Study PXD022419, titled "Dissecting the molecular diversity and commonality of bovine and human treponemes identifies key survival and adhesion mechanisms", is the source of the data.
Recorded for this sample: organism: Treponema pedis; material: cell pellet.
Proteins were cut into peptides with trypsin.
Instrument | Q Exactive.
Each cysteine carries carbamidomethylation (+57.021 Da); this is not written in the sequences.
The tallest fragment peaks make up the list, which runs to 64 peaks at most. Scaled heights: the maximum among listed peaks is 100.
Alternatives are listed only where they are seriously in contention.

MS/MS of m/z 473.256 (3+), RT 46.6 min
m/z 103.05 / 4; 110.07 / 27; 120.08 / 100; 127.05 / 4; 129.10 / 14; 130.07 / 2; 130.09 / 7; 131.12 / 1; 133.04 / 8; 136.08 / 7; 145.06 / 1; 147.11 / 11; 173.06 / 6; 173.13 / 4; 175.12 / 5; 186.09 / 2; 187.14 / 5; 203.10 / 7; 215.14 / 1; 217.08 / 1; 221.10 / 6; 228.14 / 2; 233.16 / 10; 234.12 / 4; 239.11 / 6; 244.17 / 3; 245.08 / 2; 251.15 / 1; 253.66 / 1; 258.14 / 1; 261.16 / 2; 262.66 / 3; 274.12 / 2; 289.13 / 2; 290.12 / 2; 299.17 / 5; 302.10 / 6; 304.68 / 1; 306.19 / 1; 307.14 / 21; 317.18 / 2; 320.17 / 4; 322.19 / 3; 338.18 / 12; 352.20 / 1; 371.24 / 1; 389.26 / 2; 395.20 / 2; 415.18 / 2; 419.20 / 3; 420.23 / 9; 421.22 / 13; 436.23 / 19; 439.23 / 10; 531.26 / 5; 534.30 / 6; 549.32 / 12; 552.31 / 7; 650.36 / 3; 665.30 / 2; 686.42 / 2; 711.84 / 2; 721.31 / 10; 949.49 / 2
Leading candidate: KFIYDTTINFR, secure
Modifications: none | Elemental formula: C67H100N16O18 | Theoretical neutral mass: 1416.7402 Da | Explained intensity: 36% | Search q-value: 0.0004 | Measured neutral mass: 1416.746 Da | Residues whose order the peaks leave open: K1-I3, D5-T6, T7-I8
Peak labels:
m/z 103.05 / 4 <?>; 110.07 / 27 <?>; 120.08 / 100 <imm F>; 127.05 / 4 <?>; 129.10 / 14 <?>; 130.07 / 2 <?>; 130.09 / 7 <?>; 131.12 / 1 <?>; 133.04 / 8 <?>; 136.08 / 7 <imm Y>; 145.06 / 1 <?>; 147.11 / 11 <?>; 173.06 / 6 <?>; 173.13 / 4 <?>; 175.12 / 5 <y_1>; 186.09 / 2 <?>; 187.14 / 5 <?>; 203.10 / 7 <?>; 215.14 / 1 <?>; 217.08 / 1 <?>; 221.10 / 6 <?>; 228.14 / 2 <?>; 233.16 / 10 <?>; 234.12 / 4 <?>; 239.11 / 6 <?>; 244.17 / 3 <?>; 245.08 / 2 <?>; 251.15 / 1 <?>; 253.66 / 1 <?>; 258.14 / 1 <?>; 261.16 / 2 <?>; 262.66 / 3 <?>; 274.12 / 2 <?>; 289.13 / 2 <?>; 290.12 / 2 <?>; 299.17 / 5 <?>; 302.10 / 6 <?>; 304.68 / 1 <?>; 306.19 / 1 <?>; 307.14 / 21 <?>; 317.18 / 2 <?>; 320.17 / 4 <?>; 322.19 / 3 <y_2>; 338.18 / 12 <?>; 352.20 / 1 <?>; 371.24 / 1 <b_3-H2O>; 389.26 / 2 <b_3>; 395.20 / 2 <?>; 415.18 / 2 <?>; 419.20 / 3 <y_3-NH3>; 420.23 / 9 <?>; 421.22 / 13 <?>; 436.23 / 19 <y_3>; 439.23 / 10 <?>; 531.26 / 5 <?>; 534.30 / 6 <b_4-H2O>; 549.32 / 12 <?>; 552.31 / 7 <b_4>; 650.36 / 3 <y_5>; 665.30 / 2 <?>; 686.42 / 2 <?>; 711.84 / 2 <?>; 721.31 / 10 <?>; 949.49 / 2 <?>